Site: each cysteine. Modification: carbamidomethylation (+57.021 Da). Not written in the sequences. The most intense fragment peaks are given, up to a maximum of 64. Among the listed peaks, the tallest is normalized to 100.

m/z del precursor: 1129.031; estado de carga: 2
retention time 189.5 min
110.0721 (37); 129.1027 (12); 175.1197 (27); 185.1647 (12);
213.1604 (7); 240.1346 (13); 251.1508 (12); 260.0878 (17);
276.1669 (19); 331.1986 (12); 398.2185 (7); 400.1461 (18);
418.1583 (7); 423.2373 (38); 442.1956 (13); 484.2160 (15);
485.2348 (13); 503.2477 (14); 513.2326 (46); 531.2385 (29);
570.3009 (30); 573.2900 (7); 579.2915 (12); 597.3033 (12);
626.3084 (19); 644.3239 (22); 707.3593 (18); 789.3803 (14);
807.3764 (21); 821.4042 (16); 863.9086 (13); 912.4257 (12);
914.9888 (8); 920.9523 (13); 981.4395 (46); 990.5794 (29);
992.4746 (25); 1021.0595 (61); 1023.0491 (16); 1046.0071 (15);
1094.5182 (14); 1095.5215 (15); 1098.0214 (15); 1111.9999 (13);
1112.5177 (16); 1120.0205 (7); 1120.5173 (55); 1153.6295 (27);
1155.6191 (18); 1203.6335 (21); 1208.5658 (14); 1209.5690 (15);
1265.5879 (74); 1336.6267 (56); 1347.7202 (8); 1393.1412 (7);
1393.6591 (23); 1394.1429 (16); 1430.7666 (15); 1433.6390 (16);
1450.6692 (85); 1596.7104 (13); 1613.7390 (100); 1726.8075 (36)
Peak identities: [(175.1197, "y1"), (276.1669, "y2"), (423.2373, "y3"), (570.3009, "y4"), (707.3593, "y5"), (821.4042, "y6"), (981.4395, "y7"), (1094.5182, "y8"), (1208.5658, "y9"), (1265.5879, "y10"), (1336.6267, "y11"), (1450.6692, "y12"), (1613.7390, "y13"), (1726.8075, "y14"), (863.9086, "y14++"), (418.1583, "b5"), (531.2385, "b6"), (644.3239, "b7"), (807.3764, "b8"), (992.4746, "b10"), (1433.6390, "y12-NH3"), (1596.7104, "y13-NH3"), (400.1461, "b5-H2O"), (513.2326, "b6-H2O"), (626.3084, "b7-H2O"), (789.3803, "b8-H2O"), (503.2477, "a6"), (1120.0205, "p-H2O++"), (1120.5173, "p-NH3++"), (260.0878, "internal-SDG"), (110.0721, "Imm-H"), (1095.5215, "y8 isotope"), (1209.5690, "y9 isotope")]
First choice: ASDGSLLYNAGNICNHFFTR (99%)
Cleavages seen: 15 of 19
Source protein: UDP-N-acetylhexosamine pyrophosphorylase-like protein 1 (UAP1L1, Q3KQV9)
Location: 319-338
Organism: Homo sapiens

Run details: The sample derives from Homo sapiens. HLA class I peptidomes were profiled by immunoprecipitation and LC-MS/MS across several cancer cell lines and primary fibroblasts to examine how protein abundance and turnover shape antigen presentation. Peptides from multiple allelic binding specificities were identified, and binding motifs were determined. Conditions of this sample: material: cells; extract: HLA class I bound peptides (immunoprecipitation); fraction: SCX fraction 3. Fragment ions were generated by HCD.